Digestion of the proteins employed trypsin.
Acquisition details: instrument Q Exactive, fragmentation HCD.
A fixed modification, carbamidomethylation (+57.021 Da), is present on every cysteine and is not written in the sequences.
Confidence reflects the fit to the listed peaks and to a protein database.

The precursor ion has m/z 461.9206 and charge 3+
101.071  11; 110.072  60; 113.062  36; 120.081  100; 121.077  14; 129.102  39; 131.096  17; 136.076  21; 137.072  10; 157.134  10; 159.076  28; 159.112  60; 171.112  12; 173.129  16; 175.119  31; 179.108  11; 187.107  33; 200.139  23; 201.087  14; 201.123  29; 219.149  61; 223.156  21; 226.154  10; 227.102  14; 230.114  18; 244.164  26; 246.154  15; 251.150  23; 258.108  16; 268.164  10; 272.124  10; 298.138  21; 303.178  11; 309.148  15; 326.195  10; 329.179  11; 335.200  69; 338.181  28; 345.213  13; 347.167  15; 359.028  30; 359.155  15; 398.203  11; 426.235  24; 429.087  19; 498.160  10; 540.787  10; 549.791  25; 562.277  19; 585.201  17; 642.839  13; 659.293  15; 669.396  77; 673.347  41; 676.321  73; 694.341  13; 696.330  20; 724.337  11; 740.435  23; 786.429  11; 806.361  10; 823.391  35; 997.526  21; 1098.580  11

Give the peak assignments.
129.102,y1-H2O
159.112,a2
187.107,b2
226.154,y2-H2O
230.114,internal-TGA
244.164,y2
258.108,internal-GAE
268.164,b3-H2O
272.124,internal-AEA
298.138,internal-EAP
326.195,y6-H2O++
329.179,internal-EAK
335.200,y6++
359.155,internal-TGAE
426.235,b5-H2O
540.787,y11-H2O++
549.791,y11++
562.277,b12-NH3++
642.839,y13++
669.396,y6
740.435,y7
997.526,y10
1098.580,y11

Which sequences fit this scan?
VSVTGAEAPEAKPK
Probability correct: 99%

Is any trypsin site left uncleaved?
None.

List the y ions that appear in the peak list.
y2, y6, y7, y10, y11 and y13.

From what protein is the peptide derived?
proline--tRNA ligase (LOC112279202, A0A2K1L033), residues 25 to 38.

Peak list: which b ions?
b2.